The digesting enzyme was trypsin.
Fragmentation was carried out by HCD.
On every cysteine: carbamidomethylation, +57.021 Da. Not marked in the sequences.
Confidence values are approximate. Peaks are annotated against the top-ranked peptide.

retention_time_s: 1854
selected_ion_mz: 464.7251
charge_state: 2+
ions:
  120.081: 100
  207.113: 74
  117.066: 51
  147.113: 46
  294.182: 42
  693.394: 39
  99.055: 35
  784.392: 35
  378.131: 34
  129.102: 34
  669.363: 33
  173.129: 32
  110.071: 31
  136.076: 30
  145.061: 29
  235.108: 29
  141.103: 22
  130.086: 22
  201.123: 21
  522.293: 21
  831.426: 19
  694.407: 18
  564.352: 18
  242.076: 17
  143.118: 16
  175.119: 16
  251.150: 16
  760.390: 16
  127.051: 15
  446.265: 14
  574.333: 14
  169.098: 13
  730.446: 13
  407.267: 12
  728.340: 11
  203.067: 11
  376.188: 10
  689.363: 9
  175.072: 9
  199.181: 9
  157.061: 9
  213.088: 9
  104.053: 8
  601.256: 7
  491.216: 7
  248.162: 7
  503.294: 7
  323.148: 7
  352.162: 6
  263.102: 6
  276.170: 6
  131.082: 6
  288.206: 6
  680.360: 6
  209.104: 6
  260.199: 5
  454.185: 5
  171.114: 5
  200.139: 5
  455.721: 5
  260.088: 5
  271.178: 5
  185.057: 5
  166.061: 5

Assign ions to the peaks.
- y1 +K, 147.11
- y2 +F, 294.18
- y3 +I, 407.27
- y4 +D, 522.29
- y5 +F, 669.36
- y6 +D, 784.39
- b2 +GS, 145.06
- b3 +D, 260.09
- y1-H2O, 129.10
- y1-NH3, 130.09
- y2-H2O, 276.17
- b2-H2O, 127.05
- b3-H2O, 242.08
- a2, 117.07
- parent-H2O 2+, 455.72
- internal FDI, 376.19
- internal DFD, 378.13
- internal DFDI, 491.22
- imm(F), 120.08

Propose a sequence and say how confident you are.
{"GSDFDIFK": "99%"}

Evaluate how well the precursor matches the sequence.
Calculation gives m/z 464.7242, hence an error of +2.0 ppm.

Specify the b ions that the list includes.
b2 and b3.

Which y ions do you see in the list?
y1, y2, y3, y4, y5 and y6.

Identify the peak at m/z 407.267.
m/z 407.267 is due to y3, that is, the last 3 residues (IFK), charge 1+.